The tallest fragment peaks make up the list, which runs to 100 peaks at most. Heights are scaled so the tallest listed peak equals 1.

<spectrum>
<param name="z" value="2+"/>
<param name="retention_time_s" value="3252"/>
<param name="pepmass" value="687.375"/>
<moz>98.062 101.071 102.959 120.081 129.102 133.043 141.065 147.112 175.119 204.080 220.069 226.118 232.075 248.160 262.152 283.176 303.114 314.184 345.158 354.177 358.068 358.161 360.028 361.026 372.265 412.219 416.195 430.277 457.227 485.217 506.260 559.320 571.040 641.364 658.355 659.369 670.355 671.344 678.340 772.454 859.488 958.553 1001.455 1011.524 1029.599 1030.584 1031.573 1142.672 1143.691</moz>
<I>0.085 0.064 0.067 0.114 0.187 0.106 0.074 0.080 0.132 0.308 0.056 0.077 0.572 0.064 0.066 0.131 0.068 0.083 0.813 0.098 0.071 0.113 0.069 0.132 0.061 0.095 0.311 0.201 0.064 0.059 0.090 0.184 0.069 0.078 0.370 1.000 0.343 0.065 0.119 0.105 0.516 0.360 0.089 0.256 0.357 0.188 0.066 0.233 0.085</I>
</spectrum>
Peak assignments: 147.112 [y1]; 248.160 [y2]; 659.369 [y6]; 772.454 [y7]; 859.488 [y8]; 958.553 [y9]; 1029.599 [y10]; 1142.672 [y11]; 232.075 [b2]; 345.158 [b3]; 416.195 [b4]; 129.102 [y1-H2O]; 641.364 [y6-H2O]; 133.043 [a1]; 204.080 [a2]; 283.176 [internal PGK]; 412.219 [internal PGKE]
ID: C(cam)ALAVSIPGKETK [confident, 99%]
Mods: carbamidomethylation on C1
Molecular formula: C59H104N16O19S
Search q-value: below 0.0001
Organism: Bacillus atrophaeus
Stretches of unproven order: C1-A2, P8-E11

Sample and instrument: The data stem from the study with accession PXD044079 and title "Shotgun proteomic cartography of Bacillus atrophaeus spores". The sample analysed here came from Bacillus atrophaeus ATCC 9372. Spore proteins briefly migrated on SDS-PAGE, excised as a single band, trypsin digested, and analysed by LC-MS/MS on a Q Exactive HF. Sample details: strain: ATCC 9372; material: spores; extract: SDS-PAGE single band, trypsin digest. Digestion of the proteins employed trypsin. The mass spectrometer used for acquisition was Q Exactive HF.